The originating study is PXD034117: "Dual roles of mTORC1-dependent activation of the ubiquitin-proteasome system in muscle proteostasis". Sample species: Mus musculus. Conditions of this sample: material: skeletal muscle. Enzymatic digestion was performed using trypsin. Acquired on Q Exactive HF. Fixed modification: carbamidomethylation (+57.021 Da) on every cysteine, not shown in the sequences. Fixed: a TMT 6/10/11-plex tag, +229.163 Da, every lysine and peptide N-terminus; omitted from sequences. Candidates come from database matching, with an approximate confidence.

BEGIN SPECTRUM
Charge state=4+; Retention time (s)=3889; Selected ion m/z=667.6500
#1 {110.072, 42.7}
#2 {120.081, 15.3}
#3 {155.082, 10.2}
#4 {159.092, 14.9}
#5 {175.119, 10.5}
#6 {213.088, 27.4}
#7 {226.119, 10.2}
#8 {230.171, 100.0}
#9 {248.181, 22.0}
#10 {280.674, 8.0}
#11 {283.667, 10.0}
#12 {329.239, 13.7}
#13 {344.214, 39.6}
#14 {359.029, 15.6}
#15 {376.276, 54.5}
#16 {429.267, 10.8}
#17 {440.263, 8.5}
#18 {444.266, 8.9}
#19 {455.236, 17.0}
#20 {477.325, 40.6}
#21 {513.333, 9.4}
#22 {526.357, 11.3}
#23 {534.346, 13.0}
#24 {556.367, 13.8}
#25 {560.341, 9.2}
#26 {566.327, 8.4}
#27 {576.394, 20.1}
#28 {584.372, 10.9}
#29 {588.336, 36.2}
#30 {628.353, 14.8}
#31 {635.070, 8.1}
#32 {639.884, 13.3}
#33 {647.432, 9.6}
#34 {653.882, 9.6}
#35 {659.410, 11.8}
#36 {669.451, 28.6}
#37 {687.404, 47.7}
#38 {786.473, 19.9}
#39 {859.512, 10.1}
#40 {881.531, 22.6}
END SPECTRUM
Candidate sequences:
* NPFVVPDAPKAPEVTAVTK (good)
Modified residues: only the fixed ones; Mass error: +3.5 ppm; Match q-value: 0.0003; Neutral mass: 2666.571 Da
Ion assignments: {"y1": 376.28, "y2": 477.33, "y3": 576.39, "y4": 647.43, "b1": 344.21, "b3": 588.34, "b4": 687.40, "b5": 786.47, "a3": 560.34, "a4": 659.41, "internal-APK": 526.36, "immonium F": 120.08, "tag ion": 230.17}